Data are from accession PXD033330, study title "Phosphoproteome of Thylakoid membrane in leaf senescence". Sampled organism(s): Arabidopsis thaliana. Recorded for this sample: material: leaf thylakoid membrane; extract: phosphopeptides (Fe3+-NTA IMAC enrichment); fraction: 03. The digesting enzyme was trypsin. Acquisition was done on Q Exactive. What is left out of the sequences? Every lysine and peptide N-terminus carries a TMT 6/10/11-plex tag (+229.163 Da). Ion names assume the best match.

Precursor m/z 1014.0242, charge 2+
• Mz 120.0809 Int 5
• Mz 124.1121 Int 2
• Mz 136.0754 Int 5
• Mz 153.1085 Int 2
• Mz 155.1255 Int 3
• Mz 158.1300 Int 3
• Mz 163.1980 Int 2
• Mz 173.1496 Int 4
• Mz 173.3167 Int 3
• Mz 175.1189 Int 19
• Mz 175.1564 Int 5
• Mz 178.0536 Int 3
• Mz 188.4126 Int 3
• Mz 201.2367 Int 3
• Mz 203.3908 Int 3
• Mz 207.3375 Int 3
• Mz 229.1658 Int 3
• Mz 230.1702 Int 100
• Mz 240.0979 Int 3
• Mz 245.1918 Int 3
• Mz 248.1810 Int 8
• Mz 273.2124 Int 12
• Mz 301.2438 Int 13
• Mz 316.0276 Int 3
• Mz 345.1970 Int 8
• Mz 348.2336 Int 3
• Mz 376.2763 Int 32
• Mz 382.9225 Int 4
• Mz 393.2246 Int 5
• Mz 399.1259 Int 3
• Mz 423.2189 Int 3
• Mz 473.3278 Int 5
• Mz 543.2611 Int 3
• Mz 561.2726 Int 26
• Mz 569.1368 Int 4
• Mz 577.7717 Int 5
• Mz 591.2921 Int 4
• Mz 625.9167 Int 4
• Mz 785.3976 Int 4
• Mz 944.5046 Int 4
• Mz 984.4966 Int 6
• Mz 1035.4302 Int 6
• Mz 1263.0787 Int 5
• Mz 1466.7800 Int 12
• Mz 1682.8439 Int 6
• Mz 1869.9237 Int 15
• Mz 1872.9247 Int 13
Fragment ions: 175.12 [y(1)+ +R], 393.22 [y(3)+ +AF], 1466.78 [y(10)+], 1682.84 [y(12)+ +TD], 345.20 [b(1)+ +D], 561.27 [b(3)+ +TD], 1035.43 [b(7)+], 543.26 [b(3)-H2O+], 120.08 [imm. F], 230.17 [tag ion]
Possible peptides:
  DTDSEEELKEAFR [highly likely, 90%]
PTMs: only the fixed ones; Formula: C81[13C]8H141N19[15N]2O32; Mass error: +3.8 ppm; Cleavages seen: 5 of 12; Precursor neutral mass: 2026.034 Da; Residues whose order the peaks leave open: T2-D3, S4-E7, L8-E10, A11-F12